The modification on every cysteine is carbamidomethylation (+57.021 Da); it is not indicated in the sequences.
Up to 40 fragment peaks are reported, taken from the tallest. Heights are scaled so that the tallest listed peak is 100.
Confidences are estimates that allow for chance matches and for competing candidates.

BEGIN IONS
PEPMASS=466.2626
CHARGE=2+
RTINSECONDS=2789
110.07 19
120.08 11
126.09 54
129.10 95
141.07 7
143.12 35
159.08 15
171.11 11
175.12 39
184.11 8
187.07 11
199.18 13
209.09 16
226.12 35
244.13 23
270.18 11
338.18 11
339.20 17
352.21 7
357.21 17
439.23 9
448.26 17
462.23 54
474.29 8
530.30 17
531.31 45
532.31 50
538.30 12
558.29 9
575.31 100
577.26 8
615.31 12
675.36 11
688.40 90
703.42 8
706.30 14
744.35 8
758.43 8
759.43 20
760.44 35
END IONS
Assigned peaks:
  175.12 y1
  462.23 y4
  575.31 y5
  688.40 y6
  244.13 b2
  357.21 b3
  558.29 y5-NH3
  226.12 b2-H2O
  339.20 b3-H2O
Best match: DKLLSAER
Confidence: 0.99
Alternative assignments: nothing close
Modifications: none | Calculated mass: 930.5134 Da | Cleavages seen: 4 of 7 | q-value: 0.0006 | Protein match: Plectin (Plec, Q9QXS1) | Protein positions: 4146-4153 | Stretches of unproven order: D1-K2, S5-E7

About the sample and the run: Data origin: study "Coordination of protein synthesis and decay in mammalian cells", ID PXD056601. The biological material was derived from Mus musculus. Proteins were cut into peptides with trypsin. Precursors were fragmented using HCD; instrument: Orbitrap Exploris 480.